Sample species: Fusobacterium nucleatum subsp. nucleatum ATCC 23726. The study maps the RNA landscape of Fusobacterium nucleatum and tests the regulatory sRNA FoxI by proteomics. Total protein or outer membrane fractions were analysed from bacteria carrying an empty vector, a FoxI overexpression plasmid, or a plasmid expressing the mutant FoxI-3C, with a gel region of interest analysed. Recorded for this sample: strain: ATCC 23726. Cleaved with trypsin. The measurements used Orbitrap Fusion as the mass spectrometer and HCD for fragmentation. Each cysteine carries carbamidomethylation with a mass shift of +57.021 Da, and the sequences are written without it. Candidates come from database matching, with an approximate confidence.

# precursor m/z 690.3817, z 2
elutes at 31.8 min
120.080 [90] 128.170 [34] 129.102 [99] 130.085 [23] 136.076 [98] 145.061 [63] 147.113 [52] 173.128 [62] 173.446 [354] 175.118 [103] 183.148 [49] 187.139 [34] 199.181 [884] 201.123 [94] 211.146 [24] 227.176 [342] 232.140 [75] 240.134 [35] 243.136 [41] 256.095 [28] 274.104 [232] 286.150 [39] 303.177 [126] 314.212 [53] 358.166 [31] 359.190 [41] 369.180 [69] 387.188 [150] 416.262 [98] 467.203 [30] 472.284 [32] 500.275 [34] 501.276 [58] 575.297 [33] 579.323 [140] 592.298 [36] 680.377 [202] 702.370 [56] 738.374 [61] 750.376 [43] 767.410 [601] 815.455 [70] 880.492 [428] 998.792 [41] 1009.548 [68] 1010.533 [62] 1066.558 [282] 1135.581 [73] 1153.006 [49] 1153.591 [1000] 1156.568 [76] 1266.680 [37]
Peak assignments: immonium Y = 136.076 | int(SG) = 145.061 | int(LS-CO) = 173.128 | y1 = 175.118 | a2 = 199.181 | int(LS) = 201.123 | b2 = 227.176 | y2 = 232.140 | int(EL) = 243.136 | int(SGE-H2O) = 256.095 | int(SGE) = 274.104 | y3-NH3 = 286.150 | y3 = 303.177 | b3 = 314.212 | int(LSGE) = 387.188 | y4 = 416.262 | b5 = 500.275 | y5 = 579.323 | y6 = 680.377 | y7-NH3 = 750.376 | y7 = 767.410 | y8 = 880.492 | y9 = 1009.548 | y10 = 1066.558 | y11-H2O = 1135.581 | y11 = 1153.591 | y12 = 1266.680
Interpretation: LLSGELSTYLAGR
Confidence: near certain, 99%
Runners-up: none
Mods: none; Monoisotopic mass: 1378.7456 Da; Mass error: +2.3 ppm; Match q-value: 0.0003; Protein: ATPase (HMPREF0397_0340, D5RAV5); Observed mass: 1378.749 Da; Residues the ladder does not order: none